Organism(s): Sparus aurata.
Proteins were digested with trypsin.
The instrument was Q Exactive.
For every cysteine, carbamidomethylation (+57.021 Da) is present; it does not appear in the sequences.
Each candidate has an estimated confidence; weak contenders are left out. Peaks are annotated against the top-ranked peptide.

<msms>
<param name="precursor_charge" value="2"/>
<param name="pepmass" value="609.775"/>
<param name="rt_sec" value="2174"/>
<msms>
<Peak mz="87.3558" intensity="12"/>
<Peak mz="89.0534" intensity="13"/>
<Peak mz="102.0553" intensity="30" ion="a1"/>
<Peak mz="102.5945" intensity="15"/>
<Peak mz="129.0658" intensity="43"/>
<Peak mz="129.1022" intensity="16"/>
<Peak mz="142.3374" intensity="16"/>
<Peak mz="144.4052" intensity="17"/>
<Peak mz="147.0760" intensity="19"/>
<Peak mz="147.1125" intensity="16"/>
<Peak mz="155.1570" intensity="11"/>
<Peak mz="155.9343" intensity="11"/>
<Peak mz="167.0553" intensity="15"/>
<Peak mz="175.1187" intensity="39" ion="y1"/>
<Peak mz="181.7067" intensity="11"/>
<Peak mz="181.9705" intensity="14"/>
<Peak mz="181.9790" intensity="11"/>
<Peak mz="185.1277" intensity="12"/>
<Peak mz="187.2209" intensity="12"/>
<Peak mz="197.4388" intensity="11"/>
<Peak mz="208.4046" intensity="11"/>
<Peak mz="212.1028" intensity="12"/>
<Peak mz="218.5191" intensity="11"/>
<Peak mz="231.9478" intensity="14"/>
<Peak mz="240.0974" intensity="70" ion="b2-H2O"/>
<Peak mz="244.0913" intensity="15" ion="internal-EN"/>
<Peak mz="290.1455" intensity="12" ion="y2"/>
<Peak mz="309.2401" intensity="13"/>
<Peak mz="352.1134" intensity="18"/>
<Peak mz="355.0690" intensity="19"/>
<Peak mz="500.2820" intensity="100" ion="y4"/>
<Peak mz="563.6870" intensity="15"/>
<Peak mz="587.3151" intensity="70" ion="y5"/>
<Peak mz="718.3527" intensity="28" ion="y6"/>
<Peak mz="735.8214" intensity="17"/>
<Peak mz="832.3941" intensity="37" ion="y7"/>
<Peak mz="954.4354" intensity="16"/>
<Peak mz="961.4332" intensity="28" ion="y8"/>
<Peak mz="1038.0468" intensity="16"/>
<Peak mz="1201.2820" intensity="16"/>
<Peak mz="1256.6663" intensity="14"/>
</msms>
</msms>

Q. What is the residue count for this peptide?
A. A total of 10 residues.

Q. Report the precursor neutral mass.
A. 1217.535 Da, found by subtracting 1.00728 from the m/z and multiplying the difference by 2.

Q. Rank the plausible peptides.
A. EQENMSPLDR
Confidence: 99%

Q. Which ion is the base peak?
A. Assignment for m/z 500.2820: y4, i.e. the last 4 residues (PLDR), charge 1+.